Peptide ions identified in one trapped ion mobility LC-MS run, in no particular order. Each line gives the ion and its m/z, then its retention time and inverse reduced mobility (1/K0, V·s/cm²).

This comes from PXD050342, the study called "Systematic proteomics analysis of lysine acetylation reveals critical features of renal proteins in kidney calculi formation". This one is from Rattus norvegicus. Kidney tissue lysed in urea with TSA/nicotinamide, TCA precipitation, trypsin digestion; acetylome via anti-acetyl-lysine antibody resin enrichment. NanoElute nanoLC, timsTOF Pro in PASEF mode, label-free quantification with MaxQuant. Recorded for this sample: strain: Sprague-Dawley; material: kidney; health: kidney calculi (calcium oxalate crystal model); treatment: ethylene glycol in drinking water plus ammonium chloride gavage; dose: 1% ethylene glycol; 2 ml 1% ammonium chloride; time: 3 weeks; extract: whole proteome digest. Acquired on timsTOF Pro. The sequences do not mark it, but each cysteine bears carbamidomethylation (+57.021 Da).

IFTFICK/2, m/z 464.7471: 52.8 min, 1/K0 0.825
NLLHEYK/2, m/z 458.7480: 14.5 min, 1/K0 0.866
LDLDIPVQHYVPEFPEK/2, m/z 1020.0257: 76.8 min, 1/K0 1.228
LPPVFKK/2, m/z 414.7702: 21.1 min, 1/K0 0.777
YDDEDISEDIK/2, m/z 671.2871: 30.3 min, 1/K0 0.992
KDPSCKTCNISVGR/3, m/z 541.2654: 8.7 min, 1/K0 0.830
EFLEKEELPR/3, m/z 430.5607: 31.7 min, 1/K0 0.771
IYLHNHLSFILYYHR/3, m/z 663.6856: 53.9 min, 1/K0 0.955
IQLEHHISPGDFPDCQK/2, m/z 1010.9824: 33.7 min, 1/K0 1.213
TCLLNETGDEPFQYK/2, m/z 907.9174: 53.2 min, 1/K0 1.134
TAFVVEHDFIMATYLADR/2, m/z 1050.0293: 78.2 min, 1/K0 1.270
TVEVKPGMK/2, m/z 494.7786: 9.7 min, 1/K0 0.863
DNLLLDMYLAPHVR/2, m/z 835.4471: 79.1 min, 1/K0 1.159
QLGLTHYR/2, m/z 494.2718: 17.1 min, 1/K0 0.881
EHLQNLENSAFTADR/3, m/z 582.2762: 32.9 min, 1/K0 0.847
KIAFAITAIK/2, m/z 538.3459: 48.0 min, 1/K0 0.917
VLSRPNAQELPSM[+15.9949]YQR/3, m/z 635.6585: 27.0 min, 1/K0 0.859
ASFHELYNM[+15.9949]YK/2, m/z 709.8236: 32.7 min, 1/K0 1.034
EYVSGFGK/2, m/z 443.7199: 21.7 min, 1/K0 0.818
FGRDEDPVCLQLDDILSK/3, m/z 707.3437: 74.0 min, 1/K0 0.896
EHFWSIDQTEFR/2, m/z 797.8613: 53.9 min, 1/K0 1.058
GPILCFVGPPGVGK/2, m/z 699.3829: 67.5 min, 1/K0 0.989
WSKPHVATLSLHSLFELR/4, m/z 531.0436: 65.1 min, 1/K0 0.903
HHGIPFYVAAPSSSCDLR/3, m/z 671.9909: 44.2 min, 1/K0 0.903
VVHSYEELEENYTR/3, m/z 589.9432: 32.2 min, 1/K0 0.867
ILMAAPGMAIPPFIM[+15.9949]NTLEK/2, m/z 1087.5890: 81.6 min, 1/K0 1.249
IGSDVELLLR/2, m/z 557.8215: 61.2 min, 1/K0 0.874
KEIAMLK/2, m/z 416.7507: 13.2 min, 1/K0 0.791
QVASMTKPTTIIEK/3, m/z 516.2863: 27.7 min, 1/K0 0.856
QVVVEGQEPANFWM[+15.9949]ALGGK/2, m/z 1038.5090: 75.0 min, 1/K0 1.193
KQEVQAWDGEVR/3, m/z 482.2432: 21.0 min, 1/K0 0.801
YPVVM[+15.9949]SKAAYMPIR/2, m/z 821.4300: 52.9 min, 1/K0 1.096
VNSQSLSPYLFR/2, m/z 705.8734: 57.8 min, 1/K0 1.029
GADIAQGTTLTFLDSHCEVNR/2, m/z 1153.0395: 56.6 min, 1/K0 1.349
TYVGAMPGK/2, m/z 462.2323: 18.1 min, 1/K0 0.819
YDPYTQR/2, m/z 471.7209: 11.8 min, 1/K0 0.835
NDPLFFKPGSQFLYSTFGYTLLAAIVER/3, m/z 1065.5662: 88.5 min, 1/K0 1.105
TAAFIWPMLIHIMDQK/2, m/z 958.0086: 82.9 min, 1/K0 1.255
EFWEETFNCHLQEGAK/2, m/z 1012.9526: 54.3 min, 1/K0 1.215
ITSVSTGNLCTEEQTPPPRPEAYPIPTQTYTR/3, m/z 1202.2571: 53.1 min, 1/K0 1.149
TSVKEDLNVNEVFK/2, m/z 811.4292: 44.7 min, 1/K0 1.092
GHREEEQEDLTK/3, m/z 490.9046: 6.6 min, 1/K0 0.819
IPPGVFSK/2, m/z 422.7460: 29.5 min, 1/K0 0.776
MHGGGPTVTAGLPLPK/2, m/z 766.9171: 44.6 min, 1/K0 1.077
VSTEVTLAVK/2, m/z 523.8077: 33.3 min, 1/K0 0.875
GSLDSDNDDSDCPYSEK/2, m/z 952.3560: 15.8 min, 1/K0 1.122
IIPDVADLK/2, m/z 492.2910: 49.3 min, 1/K0 0.840
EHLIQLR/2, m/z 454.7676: 22.0 min, 1/K0 0.876
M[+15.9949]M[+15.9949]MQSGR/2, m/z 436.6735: 6.3 min, 1/K0 0.793
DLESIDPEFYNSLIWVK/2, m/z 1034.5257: 82.3 min, 1/K0 1.228
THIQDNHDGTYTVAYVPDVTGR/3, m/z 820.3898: 40.7 min, 1/K0 0.976
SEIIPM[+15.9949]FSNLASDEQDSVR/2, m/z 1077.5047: 66.4 min, 1/K0 1.237
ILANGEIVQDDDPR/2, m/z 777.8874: 33.2 min, 1/K0 1.067
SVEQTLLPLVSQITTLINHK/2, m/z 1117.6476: 84.9 min, 1/K0 1.284
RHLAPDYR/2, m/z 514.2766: 7.9 min, 1/K0 0.896
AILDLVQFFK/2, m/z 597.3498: 82.2 min, 1/K0 0.942
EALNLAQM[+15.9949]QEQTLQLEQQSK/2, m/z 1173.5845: 50.4 min, 1/K0 1.302
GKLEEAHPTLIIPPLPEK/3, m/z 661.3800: 56.7 min, 1/K0 0.890
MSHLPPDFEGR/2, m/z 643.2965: 28.8 min, 1/K0 0.947
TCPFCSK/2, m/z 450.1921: 11.7 min, 1/K0 0.807
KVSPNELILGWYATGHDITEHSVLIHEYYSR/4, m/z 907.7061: 77.7 min, 1/K0 1.087
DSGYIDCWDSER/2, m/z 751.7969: 41.8 min, 1/K0 1.026
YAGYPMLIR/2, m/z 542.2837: 52.7 min, 1/K0 0.884
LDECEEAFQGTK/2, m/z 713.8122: 22.5 min, 1/K0 0.992
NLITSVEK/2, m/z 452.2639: 28.3 min, 1/K0 0.812
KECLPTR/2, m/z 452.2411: 8.0 min, 1/K0 0.819
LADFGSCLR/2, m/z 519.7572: 37.6 min, 1/K0 0.891
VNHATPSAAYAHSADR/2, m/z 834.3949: 8.1 min, 1/K0 1.106
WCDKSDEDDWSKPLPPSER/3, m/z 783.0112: 32.1 min, 1/K0 0.963